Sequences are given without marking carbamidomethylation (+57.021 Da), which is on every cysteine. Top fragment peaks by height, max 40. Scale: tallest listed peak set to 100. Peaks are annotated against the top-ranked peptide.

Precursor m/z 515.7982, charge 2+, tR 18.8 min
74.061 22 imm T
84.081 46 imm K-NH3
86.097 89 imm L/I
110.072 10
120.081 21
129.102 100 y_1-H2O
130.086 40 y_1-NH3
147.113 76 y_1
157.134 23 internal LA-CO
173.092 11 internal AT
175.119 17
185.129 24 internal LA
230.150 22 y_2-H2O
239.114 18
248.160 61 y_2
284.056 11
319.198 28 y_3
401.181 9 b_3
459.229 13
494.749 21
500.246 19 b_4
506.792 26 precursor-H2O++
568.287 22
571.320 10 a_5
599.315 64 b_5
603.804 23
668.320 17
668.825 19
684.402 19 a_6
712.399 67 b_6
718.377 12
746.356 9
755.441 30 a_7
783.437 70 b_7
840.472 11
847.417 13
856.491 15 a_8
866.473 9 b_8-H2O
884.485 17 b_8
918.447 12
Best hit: RDEVVLATK
Conf.: 95%
Next best: none found
Elemental formula: C44H79N13O15
Monoisotopic mass: 1029.5819 Da
Share of listed intensity explained: 78%
Bond coverage: 6 of 8
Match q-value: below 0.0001

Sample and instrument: The sample was sourced from Frankia alni ACN14a. Sample details: strain: ACN14a. The peptides result from digestion with trypsin. Instrument of acquisition: Q Exactive.